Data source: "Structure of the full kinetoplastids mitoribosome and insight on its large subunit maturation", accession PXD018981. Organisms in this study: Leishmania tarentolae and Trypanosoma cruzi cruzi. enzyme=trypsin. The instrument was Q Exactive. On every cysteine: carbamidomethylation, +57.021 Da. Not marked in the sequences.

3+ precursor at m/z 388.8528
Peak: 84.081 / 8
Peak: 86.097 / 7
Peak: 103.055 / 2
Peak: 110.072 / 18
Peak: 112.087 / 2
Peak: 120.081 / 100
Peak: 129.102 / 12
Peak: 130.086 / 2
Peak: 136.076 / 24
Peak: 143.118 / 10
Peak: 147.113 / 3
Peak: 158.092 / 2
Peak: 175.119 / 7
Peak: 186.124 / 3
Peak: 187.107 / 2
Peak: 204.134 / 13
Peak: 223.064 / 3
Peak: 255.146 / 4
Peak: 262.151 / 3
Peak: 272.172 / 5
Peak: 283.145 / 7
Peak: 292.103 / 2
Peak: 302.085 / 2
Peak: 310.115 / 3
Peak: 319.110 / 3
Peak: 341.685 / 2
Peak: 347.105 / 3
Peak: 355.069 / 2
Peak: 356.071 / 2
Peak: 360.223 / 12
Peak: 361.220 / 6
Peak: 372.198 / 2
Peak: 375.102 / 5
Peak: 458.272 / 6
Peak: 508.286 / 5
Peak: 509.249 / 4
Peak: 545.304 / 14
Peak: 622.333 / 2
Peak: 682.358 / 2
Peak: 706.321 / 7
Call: FYGDHSSVPR
Match probability: 99%
PTMs: none; Monoisotopic mass: 1163.5360 Da; Precursor mass error: +0.5 ppm; Share of listed intensity explained: 62%; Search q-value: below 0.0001; Precursor neutral mass: 1163.537 Da; Order not shown by the fragments: F1-D4
Identified fragments: 120.081 -> immonium F; 136.076 -> immonium Y; 110.072 -> immonium H; 545.304 -> y5; 175.119 -> y1; 283.145 -> a2; 458.272 -> y4; 272.172 -> y2; 255.146 -> y2-NH3; 186.124 -> y3(2+); 310.115 -> internal-GDH; 187.107 -> internal-SV; 112.087 -> immonium R-NH3; 341.685 -> y6(2+); 158.092 -> y1-NH3; 682.358 -> y6